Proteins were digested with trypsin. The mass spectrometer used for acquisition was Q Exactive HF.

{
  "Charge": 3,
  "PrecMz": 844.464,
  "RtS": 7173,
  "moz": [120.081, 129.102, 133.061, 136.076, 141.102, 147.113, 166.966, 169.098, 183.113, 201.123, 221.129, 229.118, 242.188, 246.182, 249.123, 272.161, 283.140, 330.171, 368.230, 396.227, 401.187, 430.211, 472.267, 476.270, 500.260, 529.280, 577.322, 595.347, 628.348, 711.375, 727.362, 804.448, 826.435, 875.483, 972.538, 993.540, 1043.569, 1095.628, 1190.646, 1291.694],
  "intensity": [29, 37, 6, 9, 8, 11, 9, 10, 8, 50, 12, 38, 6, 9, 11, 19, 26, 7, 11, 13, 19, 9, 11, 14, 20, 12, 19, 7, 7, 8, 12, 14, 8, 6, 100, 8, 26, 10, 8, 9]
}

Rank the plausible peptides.
VETGLLKPGM[Oxidation]VVTFAPANITTEVK [95%]

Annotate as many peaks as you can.
120.08 (Imm-F), 129.10 (y1-H2O), 141.10 (int AP-CO), 147.11 (y1), 169.10 (int AP), 201.12 (a2), 221.13 (int TF-CO), 229.12 (b2), 242.19 (int LK), 246.18 (y2), 249.12 (int TF), 272.16 (int TGL), 283.14 (int PAN), 330.17 (b3), 396.23 (int PANI), 401.19 (int PGM[Oxidation]V), 430.21 (int KPGM[Oxidation]), 476.27 (y4), 577.32 (y5), 595.35 (b6-H2O), 804.45 (y7), 875.48 (y8), 972.54 (y9), 1043.57 (y10), 1190.65 (y11), 1291.69 (y12)

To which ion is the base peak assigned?
The ion y9 gives the peak at m/z 972.538; it corresponds to the last 9 residues (PANITTEVK), charge 1+.

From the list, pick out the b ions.
b2 and b3.

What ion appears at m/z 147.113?
At m/z 147.113: y1, corresponding to the last residue (K), charge 1+.

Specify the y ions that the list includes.
y1, y2, y4, y5, y7, y8, y9, y10, y11 and y12.